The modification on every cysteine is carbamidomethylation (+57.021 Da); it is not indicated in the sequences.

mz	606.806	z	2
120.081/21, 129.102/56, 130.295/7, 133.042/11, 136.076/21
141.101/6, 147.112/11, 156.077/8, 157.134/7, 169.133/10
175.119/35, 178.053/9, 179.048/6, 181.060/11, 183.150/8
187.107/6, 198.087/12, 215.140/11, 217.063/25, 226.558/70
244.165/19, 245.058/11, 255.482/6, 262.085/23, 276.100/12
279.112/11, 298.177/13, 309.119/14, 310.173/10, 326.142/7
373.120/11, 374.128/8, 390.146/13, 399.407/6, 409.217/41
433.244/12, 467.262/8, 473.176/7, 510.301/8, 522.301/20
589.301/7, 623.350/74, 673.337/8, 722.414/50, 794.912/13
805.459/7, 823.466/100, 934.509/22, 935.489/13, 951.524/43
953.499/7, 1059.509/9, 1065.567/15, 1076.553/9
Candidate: M(ox)NQTVTISFR [near certain]
Modified residues: oxidation on M1 | Formula: C51H85N15O17S | Calculated mass: 1211.5969 Da | Share of listed intensity explained: 51% | Cleavages seen: 8 of 9 | From protein: Anti-sigma regulatory factor (Ser/Thr protein kinase) (Ferpe_1366, H9UD49) | Location: 1-10 | Species: Fervidobacterium pennivorans | Precursor neutral mass: 1211.597 Da
Matched peaks:
* 175.119 = y1 +R
* 409.217 = y3 +SF
* 522.301 = y4 +I
* 623.350 = y5 +T
* 722.414 = y6 +V
* 823.466 = y7 +T
* 951.524 = y8 +Q
* 1065.567 = y9 +N
* 262.085 = b2 +M(ox)N
* 390.146 = b3 +Q
* 805.459 = y7-H2O
* 467.262 = y8-H2O^2
* 198.087 = b2-CH4SO
* 245.058 = b2-NH3
* 373.120 = b3-NH3
* 473.176 = b4-H2O
* 215.140 = int TI
* 120.081 = immonium F

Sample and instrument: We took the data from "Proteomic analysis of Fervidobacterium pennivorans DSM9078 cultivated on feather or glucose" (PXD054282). Species sampled: Fervidobacterium pennivorans DSM 9078. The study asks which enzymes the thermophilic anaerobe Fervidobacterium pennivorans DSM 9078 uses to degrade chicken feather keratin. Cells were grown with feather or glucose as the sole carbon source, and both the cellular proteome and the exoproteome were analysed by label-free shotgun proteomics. Experimental condition: strain: DSM 9078; genome: CP003260. The peptides result from digestion with trypsin. Acquired on Orbitrap Exploris 480.